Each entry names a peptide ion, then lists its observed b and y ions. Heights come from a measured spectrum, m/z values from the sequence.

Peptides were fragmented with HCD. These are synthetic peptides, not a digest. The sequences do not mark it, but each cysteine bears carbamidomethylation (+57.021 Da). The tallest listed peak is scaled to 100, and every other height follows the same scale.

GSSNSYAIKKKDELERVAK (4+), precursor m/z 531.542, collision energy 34
145.061	52	b2
147.113	71	y1
159.113	5	y3++
218.150	13	y2
237.163	3	y4++
317.218	4	y3
358.227	9	y6++
363.208	5	y9+++
405.907	6	y10+++
422.748	14	y7++
448.605	8	y11+++
473.319	8	y4
480.261	15	y8++
486.300	8	y12+++
509.979	33	y13+++
518.775	7	b10++
544.309	29	y9++
564.333	53	y14+++
593.344	100	y15+++
602.362	19	y5
608.356	53	y10++
631.358	70	y16+++
660.369	91	y17+++
672.404	47	y11++
689.380	9	y18+++
715.446	16	y6
728.946	33	y12++
764.464	77	y13++
844.489	19	y7
845.996	37	y14++
889.512	41	y15++
959.516	22	y8
1087.611	16	y9
1215.706	9	y10

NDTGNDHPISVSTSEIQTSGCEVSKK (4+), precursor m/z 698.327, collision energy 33
147.113	23	y1
230.077	50	b2
275.208	8	y2
331.125	5	b3
362.240	31	y3
404.205	4	y7++
447.721	11	y8++
461.308	16	y4
498.245	13	y9++
562.274	12	y10++
618.816	16	y11++
683.338	8	y12++
726.854	14	y13++
750.381	8	y6
777.377	6	y14++
807.403	45	y7
820.727	7	y23+++
820.893	16	y15++
854.410	7	y24+++
894.435	66	y8
913.944	7	y17++
992.448	7	b19++
995.483	100	y9
1019.012	13	y19++
1123.541	46	y10
1236.625	15	y11
1452.700	4	y13

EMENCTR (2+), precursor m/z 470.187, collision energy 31
175.119	48	y1
261.090	15	b2
276.167	34	y2
436.197	36	y3
550.240	88	y4
679.283	100	y5

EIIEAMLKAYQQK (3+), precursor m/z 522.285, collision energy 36
147.113	28	y1
243.134	75	b2
275.171	20	y2
383.216	19	y6++
403.230	14	y3
439.758	19	y7++
505.279	30	y8++
540.797	66	y9++
566.293	42	y4
605.318	67	y10++
637.330	100	y5
661.860	29	y11++
765.425	90	y6
878.509	55	y7
1009.550	19	y8
1080.587	25	y9
1209.630	10	y10

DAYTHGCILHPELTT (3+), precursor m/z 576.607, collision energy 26
120.066	81	y1
187.071	11	b2
221.113	17	y2
350.135	6	b3
403.150	1	b7++
451.182	5	b4
542.279	3	y9++
560.293	3	y5
584.764	13	b10++
588.241	4	b5
633.290	2	b11++
639.319	2	y11++
689.843	6	y12++
697.812	42	b12++
754.354	100	b13++
771.375	13	y13++
804.877	75	b14++
1031.462	8	b9
1168.520	13	b10

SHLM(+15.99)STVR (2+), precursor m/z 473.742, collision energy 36
175.119	36	y1
225.098	100	b2
338.182	11	b3
462.267	10	y4
609.302	11	y5
722.387	14	y6

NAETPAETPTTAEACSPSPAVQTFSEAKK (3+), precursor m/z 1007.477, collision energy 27
147.113	2	y1
186.087	74	b2
315.130	49	b3
416.178	58	b4
475.287	4	y4
603.330	10	y11++
695.372	8	y13++
738.888	5	y14++
938.494	9	y8
1104.036	19	y21++
1154.560	20	y22++
1205.652	15	y11
1219.081	7	y23++
1254.600	4	y24++
1303.126	100	y25++
1353.650	17	y26++
1389.737	19	y13
1476.769	10	y14
1636.800	5	y15
1707.837	6	y16

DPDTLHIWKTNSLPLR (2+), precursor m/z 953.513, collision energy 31
175.119	12	y1
213.087	5	b2
328.114	5	b3
385.256	19	y3
429.162	17	b4
498.340	4	y4
542.246	12	b5
585.372	4	y5
679.305	34	b6
682.893	27	y11++
699.415	8	y6
739.436	7	y12++
789.959	20	y13++
792.389	24	b7
800.462	24	y7
847.473	10	y14++
895.999	100	y15++
928.557	27	y8
978.468	4	b8
1106.563	2	b9
1114.637	80	y9
1227.721	36	y10
1364.780	24	y11
1477.864	3	y12
1521.770	1	b13

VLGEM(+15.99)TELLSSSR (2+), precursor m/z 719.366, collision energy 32
175.119	9	y1
213.160	56	b2
262.151	10	y2
270.181	24	b3
349.183	28	y3
399.224	10	b4
436.215	100	y4
446.740	1	y8++
520.258	10	y9++
546.259	3	b5
549.299	74	y5
584.779	2	y10++
613.290	5	y11++
647.307	1	b6
662.383	70	y6
669.832	17	y12++
776.349	3	b7
791.426	45	y7
889.434	2	b8
892.473	69	y8
1002.518	1	b9
1039.509	28	y9
1168.551	6	y10
1225.573	57	y11
1338.657	3	y12

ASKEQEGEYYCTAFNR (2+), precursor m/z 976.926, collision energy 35
159.076	3	b2
175.119	24	y1
287.171	11	b3
289.162	12	y2
416.214	36	b4
436.230	15	y3
507.267	18	y4
544.273	7	b5
608.315	19	y5
673.315	7	b6
768.346	36	y6
897.891	9	y14++
931.409	43	y7
941.407	2	y15++
1094.472	62	y8
1223.515	19	y9
1280.536	100	y10
1409.579	57	y11
1537.638	36	y12
1666.680	26	y13

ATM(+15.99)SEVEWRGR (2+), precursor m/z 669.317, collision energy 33
173.092	43	b2
175.119	63	y1
232.140	94	y2
401.720	97	y6++
509.757	81	y8++
574.321	100	y4
583.275	43	y9++
633.798	28	y10++
703.363	36	y5
802.432	37	y6
1018.506	48	y8

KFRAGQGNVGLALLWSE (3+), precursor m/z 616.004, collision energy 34
148.060	58	y1
235.092	100	y2
421.172	11	y3
430.230	4	b8++
432.272	1	b3
479.764	4	b9++
508.275	10	b10++
534.256	1	y4
560.330	1	b5
564.817	30	b11++
600.336	75	b12++
656.878	72	b13++
688.389	2	b6
713.420	38	b14++
745.410	1	b7
806.460	5	b15++
831.461	1	y7
849.976	5	b16++
859.453	5	b8
859.455	5	y16++
958.522	3	b9
987.551	1	y9
1015.543	2	b10
1128.627	2	b11
1199.664	3	b12
1312.748	2	b13
1425.833	1	b14

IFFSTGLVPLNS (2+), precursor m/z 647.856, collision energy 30
106.050	5	y1
220.093	43	y2
261.160	29	b2
408.228	7	b3
430.230	100	y4
529.298	13	y5
653.329	8	b6
766.413	14	b7
865.482	12	b8

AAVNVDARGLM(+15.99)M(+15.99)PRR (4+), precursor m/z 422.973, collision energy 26
143.081	15	b2
175.119	2	y1
214.640	1	y3++
242.150	2	b3
288.158	1	y4++
350.188	1	y8+++
356.193	1	b4
361.675	1	y5++
373.867	20	y9+++
412.210	4	y10+++
418.217	1	y6++
428.273	1	y3
445.232	9	y11+++
446.728	1	y7++
455.261	1	b5
483.247	71	y12+++
516.270	100	y13+++
539.949	30	y14+++
560.297	1	y9++
570.288	1	b6
617.811	1	y10++
667.345	1	y11++
724.366	1	y12++